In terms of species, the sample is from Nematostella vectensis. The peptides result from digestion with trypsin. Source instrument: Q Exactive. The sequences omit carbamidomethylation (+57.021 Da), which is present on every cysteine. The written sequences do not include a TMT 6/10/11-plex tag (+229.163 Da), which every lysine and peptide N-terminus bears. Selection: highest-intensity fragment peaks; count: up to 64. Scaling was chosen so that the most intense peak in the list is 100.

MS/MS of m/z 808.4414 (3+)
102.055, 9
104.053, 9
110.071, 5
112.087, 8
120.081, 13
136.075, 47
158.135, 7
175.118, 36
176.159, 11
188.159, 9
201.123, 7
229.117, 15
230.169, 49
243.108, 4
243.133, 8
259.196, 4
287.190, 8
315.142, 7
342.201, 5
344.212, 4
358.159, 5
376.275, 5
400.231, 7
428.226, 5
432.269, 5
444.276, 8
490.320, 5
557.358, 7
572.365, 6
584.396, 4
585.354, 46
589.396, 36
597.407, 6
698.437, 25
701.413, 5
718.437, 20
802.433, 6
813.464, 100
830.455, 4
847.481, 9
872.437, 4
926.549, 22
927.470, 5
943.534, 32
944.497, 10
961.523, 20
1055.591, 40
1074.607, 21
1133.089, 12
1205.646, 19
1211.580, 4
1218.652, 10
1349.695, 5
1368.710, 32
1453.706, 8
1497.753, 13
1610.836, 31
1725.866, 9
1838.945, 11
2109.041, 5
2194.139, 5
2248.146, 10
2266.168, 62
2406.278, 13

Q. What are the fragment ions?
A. 175.118 [y1 +R] | 589.396 [y3 +GK] | 718.437 [y4 +E] | 847.481 [y5 +E] | 961.523 [y6 +N] | 1074.607 [y7 +L] | 1205.646 [y8 +M] | 1368.710 [y9 +Y] | 1497.753 [y10 +E] | 1610.836 [y11 +I] | 1725.866 [y12 +D] | 1838.945 [y13 +L] | 287.190 [b1 +G] | 344.212 [b2 +G] | 585.354 [b5 +GAI] | 698.437 [b6 +L] | 813.464 [b7 +D] | 926.549 [b8 +I] | 1055.591 [b9 +E] | 1218.652 [b10 +Y] | 1349.695 [b11 +M] | 572.365 [y3-NH3] | 701.413 [y4-NH3] | 830.455 [y5-NH3] | 944.497 [y6-NH3] | 259.196 [a1] | 557.358 [a5] | 802.433 [precursor-H2O+++] | 201.123 [int LD-CO] | 229.117 [int LD] | 243.133 [int IE] | 342.201 [int ILD] | 358.159 [int DIE] | 102.055 [immonium E] | 104.053 [immonium M] | 112.087 [immonium R-NH3] | 136.075 [immonium Y] | 230.169 [intact tag]

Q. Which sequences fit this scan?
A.
- GGGAILDIEYMLNEEGKR, confident, 99%

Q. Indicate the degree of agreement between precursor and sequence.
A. The error is +3.8 ppm relative to the theoretical m/z of 808.4383.

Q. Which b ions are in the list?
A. b1, b2, b5, b6, b7, b8, b9, b10 and b11.

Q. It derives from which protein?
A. Saccharopine dehydrogenase [NAD(+), L-lysine-forming] (NEMVEDRAFT_v1g165768, A7S2W5), residues 116 to 133.

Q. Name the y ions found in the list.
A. y1, y3, y4, y5, y6, y7, y8, y9, y10, y11, y12 and y13.